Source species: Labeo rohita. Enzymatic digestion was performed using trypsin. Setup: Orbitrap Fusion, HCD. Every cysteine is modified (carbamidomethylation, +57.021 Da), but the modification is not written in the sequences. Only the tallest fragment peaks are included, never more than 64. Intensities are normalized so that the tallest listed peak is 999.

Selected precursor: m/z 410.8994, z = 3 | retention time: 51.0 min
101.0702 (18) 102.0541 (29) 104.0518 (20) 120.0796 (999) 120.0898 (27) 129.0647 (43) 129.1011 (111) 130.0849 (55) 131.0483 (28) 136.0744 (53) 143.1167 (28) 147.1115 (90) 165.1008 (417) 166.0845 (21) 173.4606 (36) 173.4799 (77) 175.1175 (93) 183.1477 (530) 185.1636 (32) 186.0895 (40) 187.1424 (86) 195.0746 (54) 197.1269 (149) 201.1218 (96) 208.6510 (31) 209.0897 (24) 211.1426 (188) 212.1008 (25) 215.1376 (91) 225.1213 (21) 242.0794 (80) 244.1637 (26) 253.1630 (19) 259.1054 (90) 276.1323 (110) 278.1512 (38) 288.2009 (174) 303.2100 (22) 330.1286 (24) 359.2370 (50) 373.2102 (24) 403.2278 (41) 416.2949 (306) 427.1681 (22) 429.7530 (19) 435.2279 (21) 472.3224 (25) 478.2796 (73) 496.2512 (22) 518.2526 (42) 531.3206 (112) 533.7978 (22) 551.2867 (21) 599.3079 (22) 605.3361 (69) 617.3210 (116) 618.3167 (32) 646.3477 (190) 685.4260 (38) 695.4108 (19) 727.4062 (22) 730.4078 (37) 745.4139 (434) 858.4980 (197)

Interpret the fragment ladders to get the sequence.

The precursor is at m/z 410.8994, its charge is 3+, and its neutral mass is 1229.676 Da.

y series (read from the C-terminus; start 19.018, water plus a proton):
y1 147.1115: +128.0937 = K
y2 303.2100: +156.0985 = R
y3 416.2949: +113.0849 = L/I
y4 531.3206: +115.0257 = D
y5 646.3477: +115.0271 = D
y6 745.4139: +99.0662 = V
y7 858.4980: +113.0841 = L/I
Step from the final y ion to the whole peptide (MH+): 372.19 = a stretch that the mass alone does not identify

Combined: (372.19 Da)LVDDLRK. These steps give only the mass of each gap. Each L may be isoleucine.

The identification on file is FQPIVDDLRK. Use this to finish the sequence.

372.19: FQP, 372.180 by calculation
The whole peptide comes to 1229.677 Da, against 1229.676 measured.

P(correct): 99%
Marked peaks: Imm-Q (101.0702) | Imm-F (120.0796) | y1-H2O (129.1011) | y1-NH3 (130.0849) | y1 (147.1115) | internal PI-CO (183.1477) | y3++ (208.6510) | internal PI (211.1426) | b2-NH3 (259.1054) | b2 (276.1323) | y2 (303.2100) | internal VDD (330.1286) | y6++ (373.2102) | y3 (416.2949) | y7++ (429.7530) | y8++ (478.2796) | y4 (531.3206) | y9-NH3++ (533.7978) | y5 (646.3477) | y6-H2O (727.4062) | y6 (745.4139) | y7 (858.4980)